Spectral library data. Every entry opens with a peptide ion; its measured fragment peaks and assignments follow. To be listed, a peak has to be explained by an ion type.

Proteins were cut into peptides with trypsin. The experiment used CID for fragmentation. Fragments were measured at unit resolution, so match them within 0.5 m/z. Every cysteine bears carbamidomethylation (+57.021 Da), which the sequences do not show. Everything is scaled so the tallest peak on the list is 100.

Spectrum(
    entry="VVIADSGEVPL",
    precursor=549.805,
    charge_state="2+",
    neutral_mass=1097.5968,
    ions=[(229.0, 48, "y2"), (328.2, 4, "y3"), (498.2, 8, "b5"), (540.9, 25, "p-H2O 2+"), (585.3, 3, "b6"), (601.3, 7, "y6"), (716.3, 3, "y7"), (771.4, 11, "b8"), (772.3, 3, "b8 M+1"), (787.4, 6, "y8"), (852.4, 4, "b9-H2O"), (870.4, 100, "b9"), (871.4, 31, "b9 M+1")]
)
Estimated confidence: 99%

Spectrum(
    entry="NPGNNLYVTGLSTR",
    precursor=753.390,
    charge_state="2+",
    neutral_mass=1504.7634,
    ions=[(363.1, 10, "y3"), (533.2, 16, "y5"), (593.2, 20, "b6-NH3"), (610.3, 11, "b6"), (617.3, 29, "y6-NH3"), (618.2, 9, "y6-NH3 M+1"), (619.4, 10, "y11 2+"), (634.3, 46, "y6"), (647.8, 12, "y12 2+"), (696.5, 100, "y13 2+"), (733.4, 42, "y7"), (744.1, 60, "p-H2O 2+"), (896.4, 40, "y8"), (897.4, 13, "y8 M+1"), (1009.5, 49, "y9"), (1010.5, 12, "y9 M+1"), (1220.5, 12, "y11-NH3")]
)
Estimated confidence: 99%

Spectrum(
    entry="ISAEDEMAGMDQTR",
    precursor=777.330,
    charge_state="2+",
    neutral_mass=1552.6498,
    ions=[(516.0, 13, "b5"), (519.2, 23, "y4"), (707.3, 46, "y6"), (708.4, 16, "y6 M+1"), (720.9, 24, "y13 2+"), (768.5, 100, "p-H2O 2+"), (847.3, 12, "b8"), (909.4, 19, "y8"), (1035.3, 18, "b10"), (1153.4, 12, "y10")]
)
Estimated confidence: 98%